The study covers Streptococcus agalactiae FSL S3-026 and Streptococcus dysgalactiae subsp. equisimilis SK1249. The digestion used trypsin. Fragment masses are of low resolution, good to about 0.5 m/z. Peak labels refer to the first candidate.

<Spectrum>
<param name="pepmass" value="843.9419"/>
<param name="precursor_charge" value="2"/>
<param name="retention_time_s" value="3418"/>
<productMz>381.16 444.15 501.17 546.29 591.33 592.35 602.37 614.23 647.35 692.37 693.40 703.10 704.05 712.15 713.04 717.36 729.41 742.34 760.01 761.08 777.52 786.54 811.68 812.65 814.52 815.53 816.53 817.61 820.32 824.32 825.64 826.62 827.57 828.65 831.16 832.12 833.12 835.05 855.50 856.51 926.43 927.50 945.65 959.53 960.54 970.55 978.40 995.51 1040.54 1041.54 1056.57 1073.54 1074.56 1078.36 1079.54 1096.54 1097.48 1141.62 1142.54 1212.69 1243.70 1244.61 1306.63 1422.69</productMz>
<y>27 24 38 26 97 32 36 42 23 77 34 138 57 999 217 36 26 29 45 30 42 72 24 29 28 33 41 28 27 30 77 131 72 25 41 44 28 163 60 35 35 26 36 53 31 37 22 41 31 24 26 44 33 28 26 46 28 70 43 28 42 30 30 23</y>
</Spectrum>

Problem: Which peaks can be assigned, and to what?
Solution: 381.16 = y3, 546.29 = b5, 591.33 = y5, 592.35 = y5 isotope, 647.35 = b6, 692.37 = y6, 693.40 = y6 isotope, 703.10 = y13-H2O(2+), 712.15 = y13(2+), 835.05 = precursor-H2O(2+), 855.50 = y7, 856.51 = y7 isotope, 926.43 = y8, 927.50 = y8 isotope, 978.40 = b9-NH3, 995.51 = b9, 1040.54 = y9, 1041.54 = y9 isotope, 1096.54 = b10, 1097.48 = b10 isotope, 1141.62 = y10, 1142.54 = y10 isotope, 1212.69 = y11, 1306.63 = b12, 1422.69 = y13

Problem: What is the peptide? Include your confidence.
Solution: TYPLATNAYTPIAYK
Match confidence: high

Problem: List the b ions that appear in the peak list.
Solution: b5, b6, b9, b10 and b12.

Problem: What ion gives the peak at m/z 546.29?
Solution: mz=546.29; ion=b5; description=the first 5 residues (TYPLA), charge 1+

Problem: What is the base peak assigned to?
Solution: Peak at m/z 712.15, assigned y13(2+): the last 13 residues (PLATNAYTPIAYK), charge 2+.

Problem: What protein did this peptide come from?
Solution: Prophage pi2 protein 40 (NCTC8184_01386, A0A380J019, Streptococcus agalactiae), residues 11 to 25 (shared; other genes: 3).